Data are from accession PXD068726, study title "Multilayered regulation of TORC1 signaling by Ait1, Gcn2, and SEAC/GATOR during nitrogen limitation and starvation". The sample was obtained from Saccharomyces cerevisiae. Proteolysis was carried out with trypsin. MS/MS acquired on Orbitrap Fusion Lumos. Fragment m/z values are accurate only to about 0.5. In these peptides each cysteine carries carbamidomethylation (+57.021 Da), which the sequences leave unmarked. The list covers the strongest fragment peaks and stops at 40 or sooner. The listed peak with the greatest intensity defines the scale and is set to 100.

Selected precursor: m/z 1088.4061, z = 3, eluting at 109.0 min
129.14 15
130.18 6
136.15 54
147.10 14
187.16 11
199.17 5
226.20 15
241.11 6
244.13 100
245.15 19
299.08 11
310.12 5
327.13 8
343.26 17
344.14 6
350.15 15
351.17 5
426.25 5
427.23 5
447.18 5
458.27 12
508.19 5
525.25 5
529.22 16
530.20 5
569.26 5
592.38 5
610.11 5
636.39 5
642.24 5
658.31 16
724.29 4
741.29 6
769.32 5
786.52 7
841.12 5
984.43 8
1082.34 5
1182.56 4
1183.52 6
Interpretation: GEYYNQDNNDGLEEDES(+79.97)ES(+79.97)EQEADVPK
Probability correct: 55%
Runners-up: GEYY(+79.97)NQDNNDGLEEDESES(+79.97)EQEADVPK (25%)
Localization is not certain.
Peak identities (top candidate):
129.14  y1-H2O
136.15  imm Y
147.10  y1
187.16  b2
226.20  y2-H2O
244.13  y2
343.26  y3
350.15  b3
351.17  b3+i
458.27  y4
529.22  y5
530.20  y5+i
658.31  y6
769.32  y7-NH3
786.52  y7